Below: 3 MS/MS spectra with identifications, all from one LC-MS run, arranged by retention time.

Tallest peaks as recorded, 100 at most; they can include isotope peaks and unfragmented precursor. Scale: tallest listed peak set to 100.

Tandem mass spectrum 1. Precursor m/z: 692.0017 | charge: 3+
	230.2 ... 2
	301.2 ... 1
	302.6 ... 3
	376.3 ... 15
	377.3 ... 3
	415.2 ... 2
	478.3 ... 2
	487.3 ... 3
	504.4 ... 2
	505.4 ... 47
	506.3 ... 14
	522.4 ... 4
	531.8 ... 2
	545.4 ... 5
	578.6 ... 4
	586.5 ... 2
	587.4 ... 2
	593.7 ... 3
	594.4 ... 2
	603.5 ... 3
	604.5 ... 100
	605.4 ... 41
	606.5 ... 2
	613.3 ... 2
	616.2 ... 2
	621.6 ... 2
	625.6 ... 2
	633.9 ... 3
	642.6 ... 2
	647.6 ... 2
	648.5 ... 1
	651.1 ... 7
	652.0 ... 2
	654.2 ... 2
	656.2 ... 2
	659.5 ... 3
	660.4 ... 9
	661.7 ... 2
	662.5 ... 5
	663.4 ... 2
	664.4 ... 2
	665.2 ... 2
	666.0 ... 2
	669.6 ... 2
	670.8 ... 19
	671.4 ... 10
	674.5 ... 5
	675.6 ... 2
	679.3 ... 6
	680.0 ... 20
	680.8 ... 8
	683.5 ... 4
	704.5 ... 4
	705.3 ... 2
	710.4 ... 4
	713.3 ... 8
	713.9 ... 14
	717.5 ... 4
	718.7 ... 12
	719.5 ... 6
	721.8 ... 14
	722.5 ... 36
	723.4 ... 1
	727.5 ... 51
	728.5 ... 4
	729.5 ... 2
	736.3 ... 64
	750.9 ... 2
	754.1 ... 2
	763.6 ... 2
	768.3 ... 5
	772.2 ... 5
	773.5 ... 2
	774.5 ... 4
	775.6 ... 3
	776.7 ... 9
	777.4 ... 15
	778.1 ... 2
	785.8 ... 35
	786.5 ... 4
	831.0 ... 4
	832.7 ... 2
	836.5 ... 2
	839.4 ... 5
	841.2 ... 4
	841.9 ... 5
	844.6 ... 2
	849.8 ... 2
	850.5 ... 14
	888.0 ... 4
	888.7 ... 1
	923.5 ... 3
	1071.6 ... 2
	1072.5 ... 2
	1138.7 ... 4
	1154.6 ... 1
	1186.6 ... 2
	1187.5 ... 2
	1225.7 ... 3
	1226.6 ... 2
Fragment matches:
- 604.5: y(3)
- 736.3: b(13)^2+
- 505.4: y(2)
- 605.4: y(3) 13C
- 785.8: b(14)^2+
- 376.3: y(1)
- 506.3: y(2) 13C
- 660.4: a(6)
- 679.3: b(12)^2+
- 774.5: y(5)
- 717.5: y(4)
- 377.3: y(1) 13C
- 1071.6: b(9)
Proposed peptide: NDANC(cam)IHM(ox)VDNGIVEK(tmt) (99%)
Intensity explained: 44% | Protein: Rap1 GTPase-GDP dissociation stimulator 1 (RAP1GDS1, P52306) | Precursor neutral mass: 2072.983 Da

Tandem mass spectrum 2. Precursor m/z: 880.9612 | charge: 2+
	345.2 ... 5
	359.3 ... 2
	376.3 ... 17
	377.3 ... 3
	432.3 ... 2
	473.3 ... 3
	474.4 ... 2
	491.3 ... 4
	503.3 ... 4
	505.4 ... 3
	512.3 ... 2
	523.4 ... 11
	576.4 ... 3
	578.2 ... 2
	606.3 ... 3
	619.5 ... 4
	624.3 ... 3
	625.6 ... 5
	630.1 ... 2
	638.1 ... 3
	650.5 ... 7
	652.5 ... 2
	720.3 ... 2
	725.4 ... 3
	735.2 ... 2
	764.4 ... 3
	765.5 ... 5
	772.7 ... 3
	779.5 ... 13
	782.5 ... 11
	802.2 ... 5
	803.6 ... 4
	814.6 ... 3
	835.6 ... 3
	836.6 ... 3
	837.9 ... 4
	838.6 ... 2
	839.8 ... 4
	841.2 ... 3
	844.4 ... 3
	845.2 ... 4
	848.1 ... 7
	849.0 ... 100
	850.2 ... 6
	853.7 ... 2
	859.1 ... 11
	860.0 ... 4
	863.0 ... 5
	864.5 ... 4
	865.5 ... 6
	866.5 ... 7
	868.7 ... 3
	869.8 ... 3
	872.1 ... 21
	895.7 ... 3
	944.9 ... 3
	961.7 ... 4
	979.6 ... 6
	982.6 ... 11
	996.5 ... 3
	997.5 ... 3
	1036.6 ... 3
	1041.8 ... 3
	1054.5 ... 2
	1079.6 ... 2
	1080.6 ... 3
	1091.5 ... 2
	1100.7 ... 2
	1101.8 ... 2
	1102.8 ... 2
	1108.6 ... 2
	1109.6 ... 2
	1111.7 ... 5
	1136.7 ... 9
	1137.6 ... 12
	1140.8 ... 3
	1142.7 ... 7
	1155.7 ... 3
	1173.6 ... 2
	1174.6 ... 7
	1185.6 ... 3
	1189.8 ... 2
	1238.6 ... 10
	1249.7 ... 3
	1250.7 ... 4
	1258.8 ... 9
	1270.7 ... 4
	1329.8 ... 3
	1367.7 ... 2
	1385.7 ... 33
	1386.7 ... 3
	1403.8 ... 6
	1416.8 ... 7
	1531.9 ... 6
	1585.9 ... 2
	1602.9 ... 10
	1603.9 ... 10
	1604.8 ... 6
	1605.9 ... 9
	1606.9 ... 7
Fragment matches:
- 1385.7: b(10)
- 872.1: precursor-H2O^2+
- 376.3: y(1)
- 779.5: b(5)
- 782.5: y(4)
- 982.6: y(6)
- 1258.8: y(8)
- 1142.7: b(8)
- 1416.8: y(10)
- 650.5: b(4)
- 866.5: b(6)
- 979.6: b(7)
- 1111.7: y(7)
- 345.2: b(1)
- 765.5: y(4)-NH3
- 491.3: y(2)
- 619.5: y(3)
- 1270.7: b(9)
- 503.3: b(3)
- 1329.8: y(9)
- 1386.7: b(10) 13C
- 377.3: y(1) 13C
- 473.3: y(2)-H2O
- 1367.7: b(10)-H2O
- 359.3: y(1)-NH3
- 432.3: b(2)
Proposed peptide: (tmt)-N(deam)SAFESLYQDK(tmt) (99%)
Intensity explained: 33% | Protein: U5 small nuclear ribonucleoprotein 200 kDa helicase (SNRNP200, O75643) | Precursor neutral mass: 1759.908 Da

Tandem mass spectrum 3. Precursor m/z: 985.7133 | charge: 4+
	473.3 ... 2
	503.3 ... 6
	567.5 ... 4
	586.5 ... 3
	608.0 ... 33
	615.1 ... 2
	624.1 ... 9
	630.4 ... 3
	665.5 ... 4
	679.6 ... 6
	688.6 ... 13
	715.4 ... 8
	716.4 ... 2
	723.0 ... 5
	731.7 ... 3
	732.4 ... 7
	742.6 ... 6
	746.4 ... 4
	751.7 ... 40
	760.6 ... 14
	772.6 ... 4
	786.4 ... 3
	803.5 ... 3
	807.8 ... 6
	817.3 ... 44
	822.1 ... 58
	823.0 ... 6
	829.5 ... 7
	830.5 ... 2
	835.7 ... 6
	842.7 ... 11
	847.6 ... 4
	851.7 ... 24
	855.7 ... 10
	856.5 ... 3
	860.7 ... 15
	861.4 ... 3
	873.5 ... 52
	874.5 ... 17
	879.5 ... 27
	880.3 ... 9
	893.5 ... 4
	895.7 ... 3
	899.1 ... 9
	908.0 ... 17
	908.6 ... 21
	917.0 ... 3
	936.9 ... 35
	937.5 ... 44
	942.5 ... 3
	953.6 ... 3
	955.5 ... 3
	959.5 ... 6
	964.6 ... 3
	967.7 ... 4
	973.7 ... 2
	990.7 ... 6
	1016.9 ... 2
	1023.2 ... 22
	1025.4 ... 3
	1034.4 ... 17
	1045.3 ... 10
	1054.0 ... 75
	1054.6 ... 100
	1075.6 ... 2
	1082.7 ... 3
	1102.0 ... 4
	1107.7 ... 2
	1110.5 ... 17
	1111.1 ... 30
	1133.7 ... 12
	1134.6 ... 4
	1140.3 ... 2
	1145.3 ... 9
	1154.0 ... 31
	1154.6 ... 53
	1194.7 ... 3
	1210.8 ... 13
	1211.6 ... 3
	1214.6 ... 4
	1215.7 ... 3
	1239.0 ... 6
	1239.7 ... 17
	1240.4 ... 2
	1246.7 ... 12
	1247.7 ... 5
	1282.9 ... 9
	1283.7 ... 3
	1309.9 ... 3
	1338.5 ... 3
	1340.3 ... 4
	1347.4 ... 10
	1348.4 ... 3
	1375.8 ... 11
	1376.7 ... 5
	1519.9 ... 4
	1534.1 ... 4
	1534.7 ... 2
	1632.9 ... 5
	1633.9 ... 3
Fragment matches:
- 1054.0: y(19)^2+
- 822.1: y(15)^2+
- 873.5: b(6)
- 936.9: y(17)^2+
- 608.0: y(11)^2+
- 1154.0: y(21)^2+
- 879.5: y(16)^2+
- 1023.2: y(28)^3+
- 1110.5: y(20)^2+
- 1034.4: b(17)^2+
- 874.5: b(6) 13C
- 860.7: b(14)^2+
- 760.6: b(12)^2+
- 1210.8: y(22)^2+
- 688.6: b(10)^2+
- 1133.7: b(8)
- 1246.7: b(9)
- 1375.8: b(10)
- 1347.4: y(25)^2+
- 855.7: y(24)^3+
- 624.1: b(9)^2+
- 1145.3: y(21)-H2O^2+
- 1282.9: y(24)^2+
- 715.4: b(4)
- 1239.0: y(23)^2+
- 1376.7: b(10) 13C
- 1247.7: b(9) 13C
- 1632.9: b(13)
- 1214.6: y(11)
- 772.6: b(5)
- 1134.6: b(8) 13C
- 586.5: b(3)
- 630.4: y(6)
- 786.4: y(7)
- 1633.9: b(13) 13C
- 1215.7: y(11) 13C
- 716.4: b(4) 13C
- 473.3: b(2)
Proposed peptide: (tmt)-QDLEGTPYLESGISLFSDDPESDPSEDRAPESAR picked at isotope +1 (99%)
Intensity explained: 49% | Protein: Breast cancer type 1 susceptibility protein (BRCA1, P38398) | Precursor neutral mass: 3938.824 Da (M+1 peak)

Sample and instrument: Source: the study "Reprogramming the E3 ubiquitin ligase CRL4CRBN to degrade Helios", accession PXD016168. In terms of species, the sample is from Homo sapiens. Sample conditions: run type: fraction series; strain: Jurkat; material: cells; health: T-cell acute lymphoblastic leukemia cell line; time: 4 hours; tmt channels: vehicle (DMSO) x3, ALV1 1 µM, ALV2 1 µM; fraction: 20. The protease used was trypsin. Acquired on Orbitrap Fusion Lumos with CID. Fragment m/z values are accurate only to about 0.5.